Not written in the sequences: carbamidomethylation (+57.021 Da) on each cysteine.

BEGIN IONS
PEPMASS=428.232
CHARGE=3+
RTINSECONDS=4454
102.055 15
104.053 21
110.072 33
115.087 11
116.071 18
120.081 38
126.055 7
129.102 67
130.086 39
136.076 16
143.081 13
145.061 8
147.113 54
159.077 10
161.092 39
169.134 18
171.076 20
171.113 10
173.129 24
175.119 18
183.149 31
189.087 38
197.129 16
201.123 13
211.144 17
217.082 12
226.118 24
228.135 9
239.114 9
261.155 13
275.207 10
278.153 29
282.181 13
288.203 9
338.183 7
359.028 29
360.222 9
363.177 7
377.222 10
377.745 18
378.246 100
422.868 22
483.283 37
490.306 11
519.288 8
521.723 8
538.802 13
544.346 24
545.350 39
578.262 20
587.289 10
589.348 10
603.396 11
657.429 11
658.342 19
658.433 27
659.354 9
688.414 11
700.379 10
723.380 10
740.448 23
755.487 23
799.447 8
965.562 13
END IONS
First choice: TSEPQHLLVMK
Estimated confidence: 99%
PTMs: none
Share of listed intensity explained: 39%
Cleavages seen: 8 of 10
From protein: Sodium/potassium-transporting ATPase subunit alpha-1 (ATP1A1, P05023)
Precursor neutral mass: 1281.674 Da
Termini: one end was not made by the enzyme
Stretches of unproven order: T1-S2, P4-Q5
Interpreted peaks:
129.102  y1-H2O
147.113  y1
161.092  a2
130.086  y1-NH3
189.087  b2
483.283  y8^2
110.072  immonium H
278.153  y2
740.448  y6
104.053  immonium M
171.076  b2-H2O
102.055  immonium E
538.802  y9-H2O^2
965.562  y8
490.306  y4
688.414  internal PQHLLV
603.396  y5
377.222  y3
589.348  internal PQHLL
363.177  internal PQH

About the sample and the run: The biological source of the sample is Homo sapiens. Sample conditions: material: brain tissue; clinical group: idiopathic Parkinson's disease. The digestion used trypsin. These are HCD spectra acquired on Q Exactive HF.